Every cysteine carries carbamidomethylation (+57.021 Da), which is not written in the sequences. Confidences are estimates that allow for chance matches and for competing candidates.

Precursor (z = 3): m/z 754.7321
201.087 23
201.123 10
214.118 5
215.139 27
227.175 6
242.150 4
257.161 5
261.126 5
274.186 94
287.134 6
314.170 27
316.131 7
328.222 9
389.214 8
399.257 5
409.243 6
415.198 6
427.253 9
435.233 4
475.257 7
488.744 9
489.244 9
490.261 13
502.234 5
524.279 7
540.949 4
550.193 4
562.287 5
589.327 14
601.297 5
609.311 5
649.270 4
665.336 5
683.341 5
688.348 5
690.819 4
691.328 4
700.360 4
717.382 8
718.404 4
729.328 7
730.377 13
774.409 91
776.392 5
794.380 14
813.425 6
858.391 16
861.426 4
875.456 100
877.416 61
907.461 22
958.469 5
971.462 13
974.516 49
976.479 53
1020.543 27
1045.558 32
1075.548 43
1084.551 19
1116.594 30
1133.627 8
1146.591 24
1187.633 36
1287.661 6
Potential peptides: {"TLLM[Oxidation]SPAM[Oxidation]VVAAAVTGQVTDVR": "99%"}
Chemical formula: C96H168N26O32S2; Calculated monoisotopic mass: 2261.1759 Da; Precursor error: -0.6 ppm; Explained intensity: 72%; Backbone bonds with an ion: 18 of 21; Protein match: 3-isopropylmalate dehydratase large subunit (leuC, B1XLQ6); Residues: 443-464; Neutral mass: 2261.174 Da; Order not fixed by the main ion series: T1-L2, P6-A7, V21-R22
Ions assigned: 274.186: y2 | 389.214: y3 | 490.261: y4 | 589.327: y5 | 717.382: y6 | 774.409: y7 | 875.456: y8 | 974.516: y9 | 1045.558: y10 | 1116.594: y11 | 1187.633: y12 | 215.139: b2 | 328.222: b3 | 475.257: b4 | 562.287: b5 | 730.377: b7 | 877.416: b8 | 976.479: b9 | 1075.548: b10 | 1146.591: b11 | 257.161: y2-NH3 | 700.360: y6-NH3 | 958.469: b9-H2O | 201.123: int VT | 214.118: int AAA | 227.175: int LL | 242.150: int VAA | 261.126: int LM[Oxidation] | 287.134: int TGQ | 316.131: int PAM[Oxidation] | 415.198: int PAM[Oxidation]V

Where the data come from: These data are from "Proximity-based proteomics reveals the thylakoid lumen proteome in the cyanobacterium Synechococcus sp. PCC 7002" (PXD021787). The study's record names Synechococcus sp. and Picosynechococcus sp. PCC 7002. The sample: strain: PCC 7002; material: cells; medium: A+ medium, 37 °C, continuous light; treatment: biotin-phenol 2.5 mM 30 min then H2O2 10 mM 1 min (APEX2 labelling); extract: streptavidin enrichment of biotinylated proteins, on-bead trypsin digest. Proteins were proteolysed with trypsin. Acquired on Q Exactive HF-X. Note that fragments of known charge are reported as if singly charged.